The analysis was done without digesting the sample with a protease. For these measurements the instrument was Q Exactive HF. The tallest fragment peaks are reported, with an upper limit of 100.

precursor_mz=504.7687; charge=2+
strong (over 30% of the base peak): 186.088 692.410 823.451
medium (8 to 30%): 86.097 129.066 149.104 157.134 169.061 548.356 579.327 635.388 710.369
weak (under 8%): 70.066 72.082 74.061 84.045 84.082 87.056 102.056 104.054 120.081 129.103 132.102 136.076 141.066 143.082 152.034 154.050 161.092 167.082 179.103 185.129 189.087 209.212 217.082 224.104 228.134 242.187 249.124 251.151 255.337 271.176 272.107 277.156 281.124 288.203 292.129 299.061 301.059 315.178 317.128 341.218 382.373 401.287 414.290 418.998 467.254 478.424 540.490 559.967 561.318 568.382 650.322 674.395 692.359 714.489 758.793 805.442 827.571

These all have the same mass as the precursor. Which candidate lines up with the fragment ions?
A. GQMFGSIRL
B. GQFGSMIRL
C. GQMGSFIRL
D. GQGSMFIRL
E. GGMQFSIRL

Best fit: C
Tally of matched b and y ions: 7 for A, 5 for B, 9 for C, 6 for D and 4 for E.

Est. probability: 99%
Interpreted peaks: y1 (132.102), y2 (288.203), y3 (401.287), y4 (548.356), y5 (635.388), y6 (692.410), y7 (823.451), b2 (186.088), b3 (317.128), y2-NH3 (271.176), y6-H2O (674.395), y7-H2O (805.442), y8-H2O^2 (467.254), b2-NH3 (169.061), int GSF (292.129), immonium Q-NH3 (84.045), immonium L/I (86.097), immonium M (104.054), immonium F (120.081)